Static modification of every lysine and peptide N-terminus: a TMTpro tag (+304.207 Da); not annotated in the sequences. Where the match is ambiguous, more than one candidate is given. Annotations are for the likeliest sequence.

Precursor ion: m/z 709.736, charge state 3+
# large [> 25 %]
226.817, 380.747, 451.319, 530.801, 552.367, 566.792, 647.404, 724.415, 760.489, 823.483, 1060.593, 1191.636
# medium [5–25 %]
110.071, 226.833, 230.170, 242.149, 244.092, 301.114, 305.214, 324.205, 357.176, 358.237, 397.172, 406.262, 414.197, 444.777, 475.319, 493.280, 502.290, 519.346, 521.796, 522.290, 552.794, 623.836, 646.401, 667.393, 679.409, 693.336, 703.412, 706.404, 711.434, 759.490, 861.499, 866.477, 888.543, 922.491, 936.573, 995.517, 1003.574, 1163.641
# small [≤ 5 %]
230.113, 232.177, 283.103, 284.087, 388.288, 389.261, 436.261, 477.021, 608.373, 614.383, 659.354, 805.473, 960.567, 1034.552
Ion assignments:
ion	m/z
y1+ +K	451.32
y2+ +T	552.37
y3+ +D	667.39
y4+ +G	724.42
y5+ +V	823.48
y6+ +I	936.57
b1+ +T	406.26
b2+ +L	519.35
b3+ +Q	647.40
b4+ +L	760.49
b5+ +Q	888.54
b6+ +D	1003.57
b7+ +G	1060.59
b8+ +M	1191.64
y4-H2O+	706.40
y5-H2O+	805.47
a8+	1163.64
int(LQ)	242.15
int(QD)	244.09
int(QDG)	301.11
int(LQD)	357.18
int(LQDG)	414.20
cleaved tag	305.21
Top candidate: TLQLQDGMIVGDTK (0.99)
PTMs: only the fixed ones
Formula: C80[13C]14H161N19[15N]4O29S
Intensity explained: 58%
Backbone bonds with an ion: 13 of 13
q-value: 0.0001
Source protein: Cell division ATP-binding protein FtsE (ftsE, Q6MRC3)
Position in protein: 207-220
Taxon: Bdellovibrio bacteriovorus
Precursor neutral mass: 2126.186 Da
Stretches of unproven order: none

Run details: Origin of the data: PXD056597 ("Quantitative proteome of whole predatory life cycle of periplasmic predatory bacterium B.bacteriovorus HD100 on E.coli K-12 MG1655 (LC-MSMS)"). Source species: Bdellovibrio bacteriovorus HD100. Sample conditions: strain: HD100 and K-12 MG1655; material: cell pellet; genotype: wild type; medium: Ca/HEPES buffer. The proteins were cleaved with trypsin. Recorded on Orbitrap Fusion Lumos.